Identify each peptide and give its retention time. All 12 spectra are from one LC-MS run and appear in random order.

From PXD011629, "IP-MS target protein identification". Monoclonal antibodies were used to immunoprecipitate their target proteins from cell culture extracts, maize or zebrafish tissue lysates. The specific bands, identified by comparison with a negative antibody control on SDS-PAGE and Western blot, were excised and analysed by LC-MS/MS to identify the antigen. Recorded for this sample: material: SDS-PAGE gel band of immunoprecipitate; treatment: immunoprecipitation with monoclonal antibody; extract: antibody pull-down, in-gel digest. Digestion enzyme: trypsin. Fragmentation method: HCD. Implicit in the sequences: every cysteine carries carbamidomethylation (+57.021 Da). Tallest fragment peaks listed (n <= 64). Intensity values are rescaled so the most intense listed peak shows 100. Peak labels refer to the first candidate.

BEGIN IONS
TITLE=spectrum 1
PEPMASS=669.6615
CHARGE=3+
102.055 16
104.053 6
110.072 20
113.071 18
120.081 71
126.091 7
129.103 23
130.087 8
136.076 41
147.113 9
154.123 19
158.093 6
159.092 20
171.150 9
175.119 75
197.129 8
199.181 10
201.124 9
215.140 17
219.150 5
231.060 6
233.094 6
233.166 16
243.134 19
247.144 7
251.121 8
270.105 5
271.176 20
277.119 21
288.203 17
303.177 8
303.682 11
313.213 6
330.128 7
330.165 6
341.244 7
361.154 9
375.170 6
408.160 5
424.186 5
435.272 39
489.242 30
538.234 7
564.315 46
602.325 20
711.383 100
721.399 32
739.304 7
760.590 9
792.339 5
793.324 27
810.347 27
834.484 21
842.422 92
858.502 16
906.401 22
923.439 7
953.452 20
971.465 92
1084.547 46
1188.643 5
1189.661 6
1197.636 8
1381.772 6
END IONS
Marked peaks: y1 at 175.119, y2 at 288.203, y3 at 435.272, y4 at 564.315, y5 at 711.383, y6 at 842.422, y7 at 971.465, y8 at 1084.547, y9 at 1197.636, b4 at 538.234, b6 at 739.304, b7 at 810.347, y1-NH3 at 158.093, y2-NH3 at 271.176, y7-H2O at 953.452, b7-H2O at 792.339, b7-NH3 at 793.324, b8-NH3 at 906.401, internal IE-CO at 215.140, internal IE at 243.134, internal FE at 277.119, internal NLM(+15.99) at 375.170, internal EMF at 408.160, internal FEF at 424.186, imm(E) at 102.055, imm(M) at 104.053, imm(F) at 120.081, imm(Y) at 136.076
First choice: YNLM(+15.99)NSAIIEMFEFIR [99%]
Elution time: 67.8 minutes

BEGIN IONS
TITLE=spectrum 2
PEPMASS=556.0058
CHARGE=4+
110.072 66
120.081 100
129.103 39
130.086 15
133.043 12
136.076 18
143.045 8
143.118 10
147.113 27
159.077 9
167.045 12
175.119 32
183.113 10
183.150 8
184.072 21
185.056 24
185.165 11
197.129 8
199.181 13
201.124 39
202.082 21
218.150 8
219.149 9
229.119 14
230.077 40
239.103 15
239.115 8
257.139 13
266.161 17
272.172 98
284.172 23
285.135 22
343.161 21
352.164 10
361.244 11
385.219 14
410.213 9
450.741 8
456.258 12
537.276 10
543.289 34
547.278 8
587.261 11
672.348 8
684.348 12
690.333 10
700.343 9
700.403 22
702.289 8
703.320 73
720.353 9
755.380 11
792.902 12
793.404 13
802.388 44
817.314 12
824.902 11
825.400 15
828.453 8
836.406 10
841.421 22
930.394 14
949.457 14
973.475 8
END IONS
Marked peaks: y1 at 147.113, y2 at 284.172, y3 at 385.219, y4 at 456.258, y5 at 543.289, y6 at 703.320, y6(2+) at 352.164, y7 at 802.388, y8 at 949.457, y14(2+) at 824.902, b2 at 230.077, b3 at 343.161, y1-H2O at 129.103, y1-NH3 at 130.086, y2-H2O at 266.161, y14-CH4SO(2+) at 792.902, a2 at 202.082, internal SA at 159.077, internal DL-CO at 201.124, internal DL at 229.119, internal TH at 239.115, internal PERGM(+15.99) at 587.261, internal PERGM(+15.99)I at 700.343, imm(H) at 110.072, imm(F) at 120.081, imm(C(cam)) at 133.043, y14-CH4SO(2+)+i at 793.404, y14(2+)+i at 825.400
First choice: NDLDDPERGM(+15.99)IFVCSATHK [99%]
Elution time: 36.6 minutes

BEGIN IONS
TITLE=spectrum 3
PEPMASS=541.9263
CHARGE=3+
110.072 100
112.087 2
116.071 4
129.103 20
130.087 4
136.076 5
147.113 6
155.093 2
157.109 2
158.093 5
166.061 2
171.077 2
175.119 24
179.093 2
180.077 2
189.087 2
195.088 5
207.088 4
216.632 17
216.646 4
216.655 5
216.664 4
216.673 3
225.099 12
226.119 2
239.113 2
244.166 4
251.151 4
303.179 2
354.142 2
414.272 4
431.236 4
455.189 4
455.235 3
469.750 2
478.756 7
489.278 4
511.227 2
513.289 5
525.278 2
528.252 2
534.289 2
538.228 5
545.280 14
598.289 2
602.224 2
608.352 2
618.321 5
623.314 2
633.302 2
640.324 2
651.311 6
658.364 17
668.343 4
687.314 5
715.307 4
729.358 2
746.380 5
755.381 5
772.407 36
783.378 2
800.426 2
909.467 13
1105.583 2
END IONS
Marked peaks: y1 at 175.119, y2 at 303.179, y3 at 431.236, y4 at 545.280, y5 at 658.364, y6 at 772.407, y7 at 909.467, y7(2+) at 455.235, b2 at 225.099, b4 at 455.189, b5 at 602.224, b6 at 715.307, y1-H2O at 157.109, y1-NH3 at 158.093, y4-NH3 at 528.252, y6-NH3 at 755.381, y9-CH4SO at 1105.583, b2-H2O at 207.088, b5-CH4SO at 538.228, b6-CH4SO at 651.311, a6 at 687.314, internal ST-H2O at 171.077, internal ST at 189.087, internal LH at 251.151, imm(H) at 110.072, imm(R-NH3) at 112.087
First choice: HSTEM(+15.99)LHNLNQQR [99%]
Elution time: 23.1 minutes

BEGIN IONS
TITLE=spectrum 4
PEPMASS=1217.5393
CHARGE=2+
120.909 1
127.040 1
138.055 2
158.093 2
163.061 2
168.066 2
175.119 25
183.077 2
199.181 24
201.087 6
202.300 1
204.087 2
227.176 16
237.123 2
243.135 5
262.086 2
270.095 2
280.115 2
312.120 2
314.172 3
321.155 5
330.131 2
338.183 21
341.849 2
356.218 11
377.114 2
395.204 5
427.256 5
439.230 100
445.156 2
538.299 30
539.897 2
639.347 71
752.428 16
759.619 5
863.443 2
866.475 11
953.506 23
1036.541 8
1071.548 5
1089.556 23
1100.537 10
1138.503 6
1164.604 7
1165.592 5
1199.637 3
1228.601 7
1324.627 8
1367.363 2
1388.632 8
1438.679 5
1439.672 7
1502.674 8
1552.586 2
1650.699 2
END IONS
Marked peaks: y1 at 175.119, y2 at 338.183, y3 at 439.230, y4 at 538.299, y5 at 639.347, y6 at 752.428, y7 at 866.475, y8 at 953.506, y9 at 1100.537, y10 at 1228.601, y11 at 1388.632, y12 at 1502.674, b2 at 227.176, b3 at 356.218, b4 at 427.256, y1-NH3 at 158.093, y2-NH3 at 321.155, y9-CH4SO at 1036.541, y10-CH4SO at 1164.604, y11-CH4SO at 1324.627, y12-CH4SO at 1438.679, a2 at 199.181, internal EA-H2O at 183.077, internal EA at 201.087, internal IE at 243.135, internal NM(+15.99) at 262.086, internal EAE-H2O at 312.120, internal IEA at 314.172, internal EAE at 330.131, internal DNM(+15.99) at 377.114, internal EAED at 445.156, y12-CH4SO+i at 1439.672
First choice: LIEAEDNM(+15.99)NCQM(+15.99)SNITVTYR [99%]
Elution time: 36.3 minutes

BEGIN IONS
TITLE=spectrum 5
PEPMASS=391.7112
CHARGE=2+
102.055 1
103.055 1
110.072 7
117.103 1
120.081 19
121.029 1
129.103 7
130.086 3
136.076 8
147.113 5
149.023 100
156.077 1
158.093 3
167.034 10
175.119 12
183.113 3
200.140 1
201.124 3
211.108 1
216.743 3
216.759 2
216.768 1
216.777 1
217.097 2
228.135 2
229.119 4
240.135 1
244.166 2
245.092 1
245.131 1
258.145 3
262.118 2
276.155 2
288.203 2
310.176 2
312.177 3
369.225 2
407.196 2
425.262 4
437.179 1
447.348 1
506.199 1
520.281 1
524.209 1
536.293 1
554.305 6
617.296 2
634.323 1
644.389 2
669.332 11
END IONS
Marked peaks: y1 at 175.119, y3 at 369.225, y5 at 554.305, y6 at 669.332, b2 at 229.119, y1-NH3 at 158.093, b2-H2O at 211.108, a2 at 201.124, a3 at 258.145
First choice: LDGQPPR [95%]
Elution time: 35.4 minutes

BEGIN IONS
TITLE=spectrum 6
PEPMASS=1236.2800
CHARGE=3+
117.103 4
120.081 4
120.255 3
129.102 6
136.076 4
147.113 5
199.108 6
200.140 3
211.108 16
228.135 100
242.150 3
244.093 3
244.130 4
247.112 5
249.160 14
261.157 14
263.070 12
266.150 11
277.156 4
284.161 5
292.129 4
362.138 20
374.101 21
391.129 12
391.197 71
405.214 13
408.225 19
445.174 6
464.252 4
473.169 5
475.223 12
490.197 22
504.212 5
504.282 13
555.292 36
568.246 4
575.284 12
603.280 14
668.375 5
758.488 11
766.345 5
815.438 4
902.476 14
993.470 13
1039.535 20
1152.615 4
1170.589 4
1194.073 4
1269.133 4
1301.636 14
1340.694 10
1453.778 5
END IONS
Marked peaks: y1 at 147.113, y2 at 261.157, y3 at 408.225, y4 at 555.292, y5 at 668.375, y6 at 815.438, y7 at 902.476, y8 at 1039.535, y9 at 1152.615, y11 at 1340.694, y12 at 1453.778, b2 at 228.135, b3 at 391.197, b4 at 504.282, b8 at 993.470, y1-H2O at 129.102, y2-NH3 at 244.130, b2-NH3 at 211.108, a2 at 200.140, internal PT at 199.108, internal IQ at 242.150, internal QD at 244.093, internal M(+15.99)V at 247.112, internal YI-CO at 249.160, internal DM(+15.99) at 263.070, internal PSV-H2O at 266.150, internal YI at 277.156, internal PSV at 284.161, internal QY at 292.129, internal DM(+15.99)V at 362.138, internal QDM(+15.99) at 391.129, internal QYI at 405.214, internal DM(+15.99)VL at 475.223, internal QDM(+15.99)V at 490.197, internal IQDM(+15.99) at 504.212, imm(F) at 120.081, imm(Y) at 136.076
First choice: VQYIQDM(+15.99)VLPTPSVFEENM(+15.99)LSTLHSFIFFNK [99%]
Elution time: 64.1 minutes

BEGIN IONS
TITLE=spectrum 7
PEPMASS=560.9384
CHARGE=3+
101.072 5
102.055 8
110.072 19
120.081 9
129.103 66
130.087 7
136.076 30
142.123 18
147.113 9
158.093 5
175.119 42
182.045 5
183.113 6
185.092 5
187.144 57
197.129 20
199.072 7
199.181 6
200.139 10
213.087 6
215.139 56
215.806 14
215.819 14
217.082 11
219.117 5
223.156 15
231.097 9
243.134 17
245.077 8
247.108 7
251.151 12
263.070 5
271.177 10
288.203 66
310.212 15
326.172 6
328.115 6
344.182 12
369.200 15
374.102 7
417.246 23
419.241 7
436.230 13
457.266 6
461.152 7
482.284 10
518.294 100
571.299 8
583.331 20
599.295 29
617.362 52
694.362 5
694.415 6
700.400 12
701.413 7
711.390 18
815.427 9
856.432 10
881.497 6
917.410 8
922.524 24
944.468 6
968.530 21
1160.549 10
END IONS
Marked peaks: y1 at 175.119, y2 at 288.203, y3 at 417.246, y4 at 518.294, y5 at 617.362, b2 at 215.139, b4 at 457.266, b8 at 917.410, y1-NH3 at 158.093, y2-NH3 at 271.177, y6-CH4SO at 700.400, y7-CH4SO at 815.427, y8-CH4SO at 944.468, y10-CH4SO at 1160.549, b2-H2O at 197.129, b3-H2O at 310.212, a2 at 187.144, internal TD-H2O at 199.072, internal ET-H2O at 213.087, internal TD at 217.082, internal ET at 231.097, internal LE at 243.134, internal DE at 245.077, internal DM(+15.99) at 263.070, internal TLE-H2O at 326.172, internal TLE at 344.182, internal TDED at 461.152, imm(E) at 102.055
First choice: ITLETDEDM(+15.99)VTEIR [99%]
Apparently also in the isolation window: HIANYISGIQTIGHR [z=3] - b2 at 251.151, y3 at 369.200, b4 at 436.230, y4 at 482.284, y5 at 583.331, b5 at 599.295, y6 at 711.390, b8 at 856.432, y8 at 881.497, y9 at 968.530
Elution time: 39.7 minutes

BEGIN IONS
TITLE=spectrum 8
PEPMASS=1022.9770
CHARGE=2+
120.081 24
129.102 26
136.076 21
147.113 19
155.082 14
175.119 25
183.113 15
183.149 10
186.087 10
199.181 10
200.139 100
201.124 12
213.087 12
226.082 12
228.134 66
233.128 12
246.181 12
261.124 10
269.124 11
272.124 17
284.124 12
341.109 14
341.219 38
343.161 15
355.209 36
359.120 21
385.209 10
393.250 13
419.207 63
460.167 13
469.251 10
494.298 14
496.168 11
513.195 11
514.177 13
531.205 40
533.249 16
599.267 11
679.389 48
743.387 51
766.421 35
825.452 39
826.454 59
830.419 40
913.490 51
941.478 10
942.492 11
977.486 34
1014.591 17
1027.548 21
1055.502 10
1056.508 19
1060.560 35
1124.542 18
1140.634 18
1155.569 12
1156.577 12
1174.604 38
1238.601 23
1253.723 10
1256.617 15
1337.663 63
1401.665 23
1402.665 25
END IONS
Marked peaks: y1 at 175.119, y3 at 419.207, y4 at 533.249, y6 at 743.387, y7 at 830.419, y8 at 977.486, y10 at 1238.601, y11 at 1401.665, b5 at 531.205, y3-CH4SO at 355.209, y4-CH4SO at 469.251, y6-CH4SO at 679.389, y7-CH4SO at 766.421, y8-CH4SO at 913.490, y9-CH4SO at 1060.560, y10-CH4SO at 1174.604, y11-CH4SO at 1337.663, b2-H2O at 155.082, b3-H2O at 284.124, b5-H2O at 513.195, b5-NH3 at 514.177, internal END-H2O at 341.109, internal NDI at 343.161, internal END at 359.120, internal TEND at 460.167, imm(F) at 120.081, imm(Y) at 136.076, y11+i at 1402.665
First choice: ATENDIYNFFSPLNPM(+15.99)R [99%]
Apparently also in the isolation window: NIILEEGKEILVGDVGQTVDDPYATFVK [z=3] - y1 at 147.113, b2 at 228.134, y2 at 246.181, b3 at 341.219, y3 at 393.250, y4 at 494.298, y7 at 825.452, y9 at 1055.502
Elution time: 56.0 minutes

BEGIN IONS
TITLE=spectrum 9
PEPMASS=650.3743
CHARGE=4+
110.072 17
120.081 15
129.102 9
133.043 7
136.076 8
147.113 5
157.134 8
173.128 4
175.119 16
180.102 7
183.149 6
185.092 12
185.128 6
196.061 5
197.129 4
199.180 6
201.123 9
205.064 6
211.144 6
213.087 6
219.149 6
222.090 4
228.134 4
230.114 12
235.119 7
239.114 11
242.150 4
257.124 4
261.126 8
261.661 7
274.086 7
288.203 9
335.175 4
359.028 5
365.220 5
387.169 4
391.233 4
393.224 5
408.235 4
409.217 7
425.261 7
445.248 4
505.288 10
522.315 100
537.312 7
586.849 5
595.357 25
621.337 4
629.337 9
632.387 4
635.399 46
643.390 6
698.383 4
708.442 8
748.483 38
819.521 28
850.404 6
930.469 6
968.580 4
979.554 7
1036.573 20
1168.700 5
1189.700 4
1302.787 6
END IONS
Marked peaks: y1 at 175.119, y2 at 288.203, y3 at 425.261, y4 at 522.315, y4(2+) at 261.661, y5 at 635.399, y6 at 748.483, y7 at 819.521, y8 at 979.554, y9 at 1036.573, b2 at 239.114, b4 at 409.217, b5 at 537.312, b11 at 1189.700, b11(2+) at 595.357, b12 at 1302.787, b13(2+) at 708.442, y3-NH3 at 408.235, y4-NH3 at 505.288, b6-H2O at 632.387, b11-NH3(2+) at 586.849, b12-NH3(2+) at 643.390, internal IA-CO at 157.134, internal LP-CO at 183.149, internal IA at 185.128, internal M(+15.99)G at 205.064, internal LP at 211.144, internal VQ at 228.134, internal PH at 235.119, internal QI at 242.150, internal QQ at 257.124, internal LM(+15.99) at 261.126, internal AILM(+15.99) at 445.248, imm(H) at 110.072, imm(C(cam)) at 133.043
First choice: HTGIKIVQQIAILM(+15.99)GCAILPHLR [99%]
Elution time: 55.6 minutes

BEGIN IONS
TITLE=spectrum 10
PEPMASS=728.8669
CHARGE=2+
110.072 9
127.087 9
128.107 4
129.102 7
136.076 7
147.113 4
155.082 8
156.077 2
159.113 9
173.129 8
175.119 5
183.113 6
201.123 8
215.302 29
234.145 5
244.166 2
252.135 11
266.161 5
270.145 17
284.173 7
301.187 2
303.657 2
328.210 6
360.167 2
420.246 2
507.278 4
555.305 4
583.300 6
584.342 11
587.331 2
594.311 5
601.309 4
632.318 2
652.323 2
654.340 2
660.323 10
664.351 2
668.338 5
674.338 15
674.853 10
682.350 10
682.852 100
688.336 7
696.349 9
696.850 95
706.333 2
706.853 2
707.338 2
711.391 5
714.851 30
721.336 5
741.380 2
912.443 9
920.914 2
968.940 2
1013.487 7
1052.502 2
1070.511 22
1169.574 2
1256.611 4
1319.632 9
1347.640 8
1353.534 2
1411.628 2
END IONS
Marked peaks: y1 at 147.113, y2 at 234.145, y4 at 420.246, y5 at 507.278, y6 at 594.311, y7 at 741.380, y9 at 912.443, y10 at 1013.487, y11 at 1070.511, y12 at 1169.574, y13 at 1256.611, b2 at 201.123, y1-H2O at 129.102, y11-H2O at 1052.502, b2-H2O at 183.113, b3-H2O at 270.145, a2 at 173.129
First choice: VTSVGTGNFSSSVSK [99%]
Elution time: 31.3 minutes

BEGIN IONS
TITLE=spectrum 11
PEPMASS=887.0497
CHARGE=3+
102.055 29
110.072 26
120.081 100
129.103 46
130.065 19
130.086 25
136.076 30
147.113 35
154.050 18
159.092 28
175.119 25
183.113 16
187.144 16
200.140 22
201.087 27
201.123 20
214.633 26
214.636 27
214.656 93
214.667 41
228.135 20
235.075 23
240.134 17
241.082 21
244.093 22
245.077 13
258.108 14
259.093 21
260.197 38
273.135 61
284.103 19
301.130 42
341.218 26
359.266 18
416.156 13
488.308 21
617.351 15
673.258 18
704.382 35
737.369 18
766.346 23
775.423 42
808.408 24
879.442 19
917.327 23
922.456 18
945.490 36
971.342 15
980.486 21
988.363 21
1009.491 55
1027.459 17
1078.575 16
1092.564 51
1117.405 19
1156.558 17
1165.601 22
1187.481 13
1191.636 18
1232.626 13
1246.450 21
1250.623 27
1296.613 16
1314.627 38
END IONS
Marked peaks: y1 at 147.113, y2 at 260.197, y3 at 359.266, y4 at 488.308, y5 at 617.351, y6 at 704.382, y7 at 775.423, y8 at 922.456, y9 at 1009.491, y10 at 1156.558, y12 at 1314.627, b2 at 301.130, b3 at 416.156, b5 at 673.258, b7 at 917.327, b8 at 988.363, b9 at 1117.405, b10 at 1246.450, y1-H2O at 129.103, y1-NH3 at 130.086, y9-CH4SO at 945.490, y10-CH4SO at 1092.564, y12-CH4SO at 1250.623, y12-H2O at 1296.613, b2-NH3 at 284.103, b8-NH3 at 971.342, a2 at 273.135, internal EA at 201.087, internal SM(+15.99) at 235.075, internal EE-H2O at 241.082, internal DQ at 244.093, internal ED at 245.077, internal QE at 258.108, internal EE at 259.093, imm(E) at 102.055, imm(F) at 120.081, imm(W) at 159.092
First choice: NWDQEDEAEEVGTFSM(+15.99)ASEEVLK [99%]
Elution time: 49.7 minutes

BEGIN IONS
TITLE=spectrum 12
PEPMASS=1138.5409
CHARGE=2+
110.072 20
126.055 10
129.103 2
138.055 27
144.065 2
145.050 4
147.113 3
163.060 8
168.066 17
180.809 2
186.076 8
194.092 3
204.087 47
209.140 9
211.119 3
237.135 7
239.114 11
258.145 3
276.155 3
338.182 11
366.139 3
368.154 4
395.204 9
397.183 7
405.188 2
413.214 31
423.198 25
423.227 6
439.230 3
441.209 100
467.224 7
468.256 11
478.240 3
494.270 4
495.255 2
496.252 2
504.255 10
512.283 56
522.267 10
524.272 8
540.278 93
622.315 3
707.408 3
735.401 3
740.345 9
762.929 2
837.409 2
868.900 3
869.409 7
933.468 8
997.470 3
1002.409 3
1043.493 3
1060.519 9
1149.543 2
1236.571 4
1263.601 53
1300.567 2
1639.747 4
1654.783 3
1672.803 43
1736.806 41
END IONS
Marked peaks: y1 at 147.113, y2 at 276.155, y3 at 423.227, y4 at 524.272, y6 at 740.345, y8 at 1002.409, y11 at 1300.567, y14 at 1639.747, y15 at 1736.806, y15(2+) at 868.900, b4 at 441.209, b5 at 540.278, y1-H2O at 129.103, y2-H2O at 258.145, y11-CH4SO at 1236.571, y15-CH4SO at 1672.803, b4-H2O at 423.198, b5-H2O at 522.267, a4 at 413.214, a5 at 512.283, internal HV-CO at 209.140, internal TH-CO at 211.119, internal HV at 237.135, internal TH at 239.114, internal THV at 338.182, internal TTHV at 439.230, internal PPELGQ at 622.315, imm(H) at 110.072
First choice: TTTHVPPELGQIM(+15.99)DSETFEK [99%]
Elution time: 41.7 minutes